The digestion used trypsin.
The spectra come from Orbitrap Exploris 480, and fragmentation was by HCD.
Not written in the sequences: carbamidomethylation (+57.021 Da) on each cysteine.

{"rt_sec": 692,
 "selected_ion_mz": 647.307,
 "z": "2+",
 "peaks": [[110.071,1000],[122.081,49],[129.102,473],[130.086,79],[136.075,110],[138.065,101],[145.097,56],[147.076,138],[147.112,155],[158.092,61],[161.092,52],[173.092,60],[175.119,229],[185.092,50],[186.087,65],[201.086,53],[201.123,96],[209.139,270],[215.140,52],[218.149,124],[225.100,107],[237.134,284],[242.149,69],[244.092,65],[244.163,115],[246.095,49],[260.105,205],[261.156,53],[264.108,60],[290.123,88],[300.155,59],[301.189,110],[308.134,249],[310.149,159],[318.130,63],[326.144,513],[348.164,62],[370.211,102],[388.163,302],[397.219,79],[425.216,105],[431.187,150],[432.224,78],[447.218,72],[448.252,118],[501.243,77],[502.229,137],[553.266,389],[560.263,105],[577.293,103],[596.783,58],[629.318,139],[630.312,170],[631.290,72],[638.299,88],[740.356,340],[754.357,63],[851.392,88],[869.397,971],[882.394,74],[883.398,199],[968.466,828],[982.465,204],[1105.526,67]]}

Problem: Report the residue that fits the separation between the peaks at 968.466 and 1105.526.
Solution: The gap comes to 137.060. The residue that fits is histidine (H), residue mass 137.059.

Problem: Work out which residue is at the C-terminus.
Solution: Arginine (R).

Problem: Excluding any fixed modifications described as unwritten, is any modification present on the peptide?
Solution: No, none.

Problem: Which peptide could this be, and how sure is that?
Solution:
* TSHVEYETATR 0.99

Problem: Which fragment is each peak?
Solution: y1 +R 175.119, y4 +TAT 448.252, y5 +E 577.293, y6 +Y 740.356, y7 +E 869.397, y8 +V 968.466, y9 +H 1105.526, y9 2+ 553.266, y10 2+ +S 596.783, b3 +TSH 326.144, b4 +V 425.216, y1-NH3 158.092, y5-NH3 560.263, y7-H2O 851.392, b3-H2O 308.134, a2 161.092, a4 397.219, parent-H2O 2+ 638.299, int TA-CO 145.097, int TA 173.092, int HV-CO 209.139, int SH 225.100, int HV 237.134, Imm-H 110.071, Imm-Y 136.075

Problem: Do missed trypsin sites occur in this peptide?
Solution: Missed sites: 0.